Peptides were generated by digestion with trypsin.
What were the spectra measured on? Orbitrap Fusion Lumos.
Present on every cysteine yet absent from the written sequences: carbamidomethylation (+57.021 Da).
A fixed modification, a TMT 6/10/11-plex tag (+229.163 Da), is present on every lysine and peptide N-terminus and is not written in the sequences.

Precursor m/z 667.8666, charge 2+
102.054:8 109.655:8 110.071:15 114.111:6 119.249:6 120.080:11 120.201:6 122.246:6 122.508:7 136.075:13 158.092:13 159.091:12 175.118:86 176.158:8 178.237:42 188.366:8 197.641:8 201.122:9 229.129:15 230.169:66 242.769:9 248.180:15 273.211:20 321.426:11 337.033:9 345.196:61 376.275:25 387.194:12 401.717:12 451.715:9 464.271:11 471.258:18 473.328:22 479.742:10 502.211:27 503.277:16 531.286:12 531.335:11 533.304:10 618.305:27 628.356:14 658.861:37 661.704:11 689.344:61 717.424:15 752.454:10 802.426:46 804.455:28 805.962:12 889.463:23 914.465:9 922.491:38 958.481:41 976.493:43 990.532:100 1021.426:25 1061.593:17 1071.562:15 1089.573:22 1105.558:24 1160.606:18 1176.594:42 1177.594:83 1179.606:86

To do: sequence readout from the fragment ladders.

The precursor at m/z 667.8666 with charge 2+ has a neutral mass of 1333.719 Da.

Series: y; read from: C-terminus; start: water plus a proton (19.018):
y1 175.118: +156.100 = R
y(n) 533.304: +358.186 = residues not identified by this step
y(n) 717.424: +184.120 = a gap that could be A + L/I
y(n) 804.455: +87.031 = S
y(n) 990.532: +186.077 = W
From: last y ion; to: whole peptide (MH+); difference: 344.19 = D with the terminal +229.16

Take a proton (1.007) as the start and read the b series from the N-terminus:
b1 345.196: +344.189 = D with the terminal +229.16
b3 618.305: +273.109 = a gap that could be C(+57.02) + L/I, or S + W
b4 689.344: +71.039 = A
b5 802.426: +113.082 = L/I
b6 889.463: +87.037 = S
b7 976.493: +87.030 = S
b8 1089.573: +113.080 = L/I
b9 1160.606: +71.033 = A
What is left from the last b ion to MH+ less water: 156.11 = R

The peptide matched here is DWSALSSLAR; its mass is calculated as 1333.719 Da. Telling L from I takes more than these masses.

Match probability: 99%
Marked peaks: y_1 +R = 175.118 | y_5 = 533.304 | y_7 +AL = 717.424 | y_8 +S = 804.455 | y_9 +W = 990.532 | b_1 +D = 345.196 | b_3 +WS = 618.305 | b_4 +A = 689.344 | b_5 +L = 802.426 | b_6 +S = 889.463 | b_7 +S = 976.493 | b_8 +L = 1089.573 | b_9 +A = 1160.606 | y_1-NH3 = 158.092 | y_2-NH3 = 229.129 | b_7-H2O = 958.481 | b_8-H2O = 1071.562 | a_2 = 503.277 | p-H2O(2+) = 658.861 | int LS = 201.122 | immonium W = 159.091 | cleaved tag = 230.169